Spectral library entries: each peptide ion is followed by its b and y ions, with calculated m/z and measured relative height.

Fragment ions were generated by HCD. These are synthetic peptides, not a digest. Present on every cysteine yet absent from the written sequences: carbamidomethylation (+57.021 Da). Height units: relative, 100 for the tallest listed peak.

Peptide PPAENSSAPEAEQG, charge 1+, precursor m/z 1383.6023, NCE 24
395.193 6 b4
509.235 10 b5
596.267 9 b6
630.273 30 y6
683.299 12 b7
701.310 6 y7
754.337 100 b8
851.389 3 b9
980.432 23 b10
989.417 7 y10
1051.469 19 b11
1118.460 4 y11
1180.512 38 b12
1189.497 11 y12
1286.550 14 y13
1308.570 22 b13

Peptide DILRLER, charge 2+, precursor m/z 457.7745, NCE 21
175.119 28 y1
229.118 6 b2
304.162 1 y2
343.719 2 y5^2+
400.261 100 y6^2+
417.246 4 y3
498.303 3 b4
611.388 2 b5
740.430 26 b6

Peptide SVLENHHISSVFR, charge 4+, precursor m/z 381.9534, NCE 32
175.119 54 y1
187.108 35 b2
300.192 3 b3
322.187 85 y2
421.256 24 y3
423.235 30 y7^2+
491.764 21 y8^2+
508.288 43 y4
548.786 10 y9^2+
595.320 100 y5
613.307 21 y10^2+
669.849 8 y11^2+
680.336 4 b6
708.404 75 y6
817.395 6 b7
845.463 62 y7
982.522 5 y8

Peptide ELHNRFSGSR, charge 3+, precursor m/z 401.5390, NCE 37
175.119 37 y1
319.172 22 y3
355.191 13 y6^2+
406.204 32 y4
412.212 100 y7^2+
480.742 74 y8^2+
553.273 34 y5

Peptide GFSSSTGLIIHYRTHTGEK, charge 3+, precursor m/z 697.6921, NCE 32
147.113 21 y1
205.097 36 b2
434.225 9 y4
564.781 7 y9^2+
571.283 8 y5
621.323 29 y10^2+
677.865 21 y11^2+
762.918 29 y13^2+
813.442 31 y14^2+
856.958 54 y15^2+
900.474 60 y16^2+
943.990 100 y17^2+
991.496 12 y8
1128.554 20 y9
1241.639 10 y10

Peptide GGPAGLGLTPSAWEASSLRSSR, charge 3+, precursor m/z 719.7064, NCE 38
175.119 23 y1
212.103 42 b3
262.151 4 y2
283.140 12 b4
340.162 22 b5
349.183 11 y3
432.238 8 y8^2+
453.246 10 b6
496.760 4 y9^2+
505.284 2 y4
510.267 3 b7
589.799 5 y10^2+
625.318 6 y11^2+
668.834 7 y12^2+
705.400 2 y6
717.360 78 y13^2+
767.884 37 y14^2+
792.432 3 y7
824.426 18 y15^2+
852.937 100 y16^2+
863.469 10 y8
909.479 25 y17^2+
937.990 49 y18^2+
973.508 15 y19^2+
992.512 5 y9
1178.591 6 y10
1249.628 3 y11
1433.713 10 y13

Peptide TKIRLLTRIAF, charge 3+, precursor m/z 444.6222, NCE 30
166.086 10 y1
230.150 3 b2
237.123 2 y2
250.171 1 b4^2+
306.713 1 b5^2+
343.234 1 b3
363.255 1 b6^2+
491.830 2 b8^2+
495.316 5 y8^2+
506.309 1 y4
548.372 2 b9^2+
551.858 100 y9^2+
583.890 2 b10^2+
607.356 7 y5
615.906 32 y10^2+
720.440 2 y6
833.524 2 y7

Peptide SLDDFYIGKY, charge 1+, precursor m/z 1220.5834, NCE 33
201.123 46 b2
310.176 41 y2
316.150 30 b3
367.198 68 y3
431.177 100 b4
480.282 57 y4
578.246 85 b5
643.345 29 y5
741.309 53 b6
790.413 24 y6
854.393 19 b7
905.440 11 y7

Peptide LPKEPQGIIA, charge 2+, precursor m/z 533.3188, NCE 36
203.139 59 y2
211.144 7 b2
339.239 7 b3
347.200 4 b6^2+
375.711 19 b7^2+
428.250 2 y8^2+
432.253 9 b8^2+
468.282 24 b4
476.777 2 y9^2+
565.334 1 b5
598.356 8 y6
693.393 8 b6
727.398 1 y7
750.414 100 b7
855.493 4 y8
863.499 70 b8
952.546 7 y9

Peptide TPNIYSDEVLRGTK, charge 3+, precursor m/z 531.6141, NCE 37
147.113 49 y1
199.108 55 b2
231.145 2 y4^2+
248.160 7 y2
287.687 3 y5^2+
305.182 16 y3
313.151 24 b3
337.221 12 y6^2+
401.743 21 y7^2+
426.235 19 b4
459.256 19 y8^2+
461.283 23 y4
502.772 67 y9^2+
574.367 86 y5
584.304 75 y10^2+
589.298 7 b5
640.846 28 y11^2+
673.436 56 y6
697.867 25 y12^2+
746.394 4 y13^2+
791.357 6 b7
802.478 46 y7
917.505 46 y8
1004.537 100 y9
1167.600 66 y10
1280.684 2 y11
1394.727 3 y12

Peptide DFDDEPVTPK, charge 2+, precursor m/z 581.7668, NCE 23
147.113 3 y1
244.166 60 y2
263.103 68 b2
345.213 28 y3
378.130 29 b3
393.206 1 y7^2+
444.282 2 y4
450.719 2 y8^2+
493.157 12 b4
524.253 8 y9^2+
541.334 59 y5
622.199 17 b5
670.377 18 y6
719.252 1 b6
785.404 34 y7
818.320 4 b7
900.431 100 y8
919.368 10 b8

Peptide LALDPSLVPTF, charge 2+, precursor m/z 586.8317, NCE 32
166.086 58 y1
185.128 23 b2
267.134 37 y2
364.187 100 y3
413.239 17 b4
597.324 17 b6
710.408 16 b7
809.477 18 b8

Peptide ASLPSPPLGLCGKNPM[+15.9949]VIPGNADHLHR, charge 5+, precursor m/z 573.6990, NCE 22
159.076 7 b2
175.119 2 y1
272.160 7 b3
281.664 5 y4^2+
312.178 2 y2
339.506 4 y9^3+
369.213 2 b4
374.696 1 y6^2+
377.200 1 y10^3+
425.262 1 y3
431.718 1 y7^2+
456.245 6 b5
460.228 1 y8^2+
491.586 16 y13^3+
508.755 76 y9^2+
529.600 1 y14^3+
553.298 6 b6
562.321 3 y4
565.297 9 y10^2+
572.298 3 y15^3+
591.306 50 y16^3+
614.831 4 y11^2+
639.847 1 b13^2+
644.649 100 y17^3+
650.351 12 b7
677.348 12 y5
682.344 9 y18^3+
688.349 2 y12^2+
696.869 1 b14^2+
701.351 26 y19^3+
736.875 5 y13^2+
739.046 4 y20^3+
763.435 4 b8
771.397 6 y21^3+
793.896 2 y14^2+
803.747 5 y22^3+
818.913 1 b16^2+
820.456 13 b9
832.758 1 y23^3+
868.447 2 b17^2+
886.455 1 y16^2+
919.449 1 y8
933.540 3 b10
1016.502 12 y9

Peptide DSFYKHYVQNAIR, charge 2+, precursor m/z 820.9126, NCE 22
175.119 20 y1
350.135 21 b3
500.770 18 y8^2+
513.198 25 b4
564.817 24 y9^2+
601.342 17 y5
641.293 16 b5
646.349 25 y10^2+
700.410 23 y6
719.883 10 y11^2+
763.399 94 y12^2+
863.473 46 y7
941.415 12 b7
1000.532 100 y8
1040.484 12 b8